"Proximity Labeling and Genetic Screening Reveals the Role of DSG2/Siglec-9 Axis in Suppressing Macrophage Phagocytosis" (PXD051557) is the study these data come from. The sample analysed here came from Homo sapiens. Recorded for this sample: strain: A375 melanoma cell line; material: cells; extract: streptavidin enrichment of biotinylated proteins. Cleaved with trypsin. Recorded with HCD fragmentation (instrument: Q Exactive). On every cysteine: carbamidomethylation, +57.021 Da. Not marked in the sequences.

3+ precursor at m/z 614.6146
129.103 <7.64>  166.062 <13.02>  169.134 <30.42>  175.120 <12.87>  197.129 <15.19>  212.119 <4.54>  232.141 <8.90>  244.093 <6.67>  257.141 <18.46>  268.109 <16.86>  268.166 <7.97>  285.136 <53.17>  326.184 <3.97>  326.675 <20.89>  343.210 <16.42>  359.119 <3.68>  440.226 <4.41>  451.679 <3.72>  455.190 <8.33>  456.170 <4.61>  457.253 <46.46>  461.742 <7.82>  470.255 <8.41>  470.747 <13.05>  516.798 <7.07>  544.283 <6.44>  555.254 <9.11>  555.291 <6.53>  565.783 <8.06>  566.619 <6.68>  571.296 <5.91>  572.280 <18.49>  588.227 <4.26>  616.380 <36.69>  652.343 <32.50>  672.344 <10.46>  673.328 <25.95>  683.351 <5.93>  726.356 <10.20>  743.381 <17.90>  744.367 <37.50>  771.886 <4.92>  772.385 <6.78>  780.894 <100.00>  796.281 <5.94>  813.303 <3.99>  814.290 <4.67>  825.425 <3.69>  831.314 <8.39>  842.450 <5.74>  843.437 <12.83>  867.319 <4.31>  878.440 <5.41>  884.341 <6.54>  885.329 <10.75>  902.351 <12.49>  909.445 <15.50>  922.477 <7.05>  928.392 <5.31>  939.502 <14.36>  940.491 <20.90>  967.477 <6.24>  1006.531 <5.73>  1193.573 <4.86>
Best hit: EGANTDQDAPVATN(+0.98)NPAR (prob. 98%)
Modified residues: deamidation on N14 | Bond coverage: 10 of 17 | Protein's organism: Homo sapiens | Precursor neutral mass: 1840.822 Da | Residues the ladder does not order: E1-D6, Q7-D8, P16-A17
What each peak is: 175.12 y1 | 268.17 int APV | 326.18 y3-NH3 | 343.21 y3 | 359.12 int DQD | 440.23 y4-NH3 | 455.19 b5-H2O | 456.17 b5-NH3 | 457.25 y4 | 461.74 y9-H2O²⁺ | 470.75 y9²⁺ | 555.25 y5-NH3 | 572.28 y5 | 588.23 b6 | 673.33 y6 | 726.36 y7-H2O | 744.37 y7 | 813.30 b8-H2O | 814.29 b8-NH3 | 825.43 y8-H2O | 831.31 b8 | 843.44 y8 | 884.34 b9-H2O | 885.33 b9-NH3 | 902.35 b9 | 922.48 y9-H2O | 940.49 y9